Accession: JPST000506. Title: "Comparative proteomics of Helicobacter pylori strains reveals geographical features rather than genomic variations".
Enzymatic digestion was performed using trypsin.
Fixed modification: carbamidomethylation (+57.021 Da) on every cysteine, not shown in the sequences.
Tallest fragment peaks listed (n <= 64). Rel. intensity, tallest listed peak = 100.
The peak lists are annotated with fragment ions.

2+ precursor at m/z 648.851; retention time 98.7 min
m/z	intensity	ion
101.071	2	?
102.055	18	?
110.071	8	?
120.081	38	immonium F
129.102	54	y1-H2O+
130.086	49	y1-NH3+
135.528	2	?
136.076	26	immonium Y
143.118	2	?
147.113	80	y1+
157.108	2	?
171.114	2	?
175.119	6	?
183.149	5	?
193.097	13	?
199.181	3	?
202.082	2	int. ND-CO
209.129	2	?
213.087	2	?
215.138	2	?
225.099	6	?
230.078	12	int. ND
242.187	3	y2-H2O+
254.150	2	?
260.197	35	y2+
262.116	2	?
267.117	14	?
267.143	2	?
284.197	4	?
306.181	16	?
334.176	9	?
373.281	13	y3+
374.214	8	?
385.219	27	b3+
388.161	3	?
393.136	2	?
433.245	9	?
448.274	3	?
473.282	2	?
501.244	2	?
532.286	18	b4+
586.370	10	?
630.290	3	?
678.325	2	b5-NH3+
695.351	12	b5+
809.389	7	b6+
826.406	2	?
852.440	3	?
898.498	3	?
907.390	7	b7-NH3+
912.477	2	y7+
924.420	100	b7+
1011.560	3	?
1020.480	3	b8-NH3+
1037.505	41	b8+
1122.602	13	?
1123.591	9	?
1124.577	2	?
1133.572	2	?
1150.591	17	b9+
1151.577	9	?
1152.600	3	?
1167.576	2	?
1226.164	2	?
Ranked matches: {"RIDFYNDLLK": 0.99}
Formula: C60H93N15O17
Share of listed intensity explained: 71%
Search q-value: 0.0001
Measured neutral mass: 1295.687 Da
Order taken from the database: R1-D3
Looks chimeric with: SHYIELTEENFESTIK, 3+, precursor 647.31. Ions: b2+ = 225.099, b3+ = 388.161, y4+ = 448.274, b4+ = 501.244, b5+ = 630.290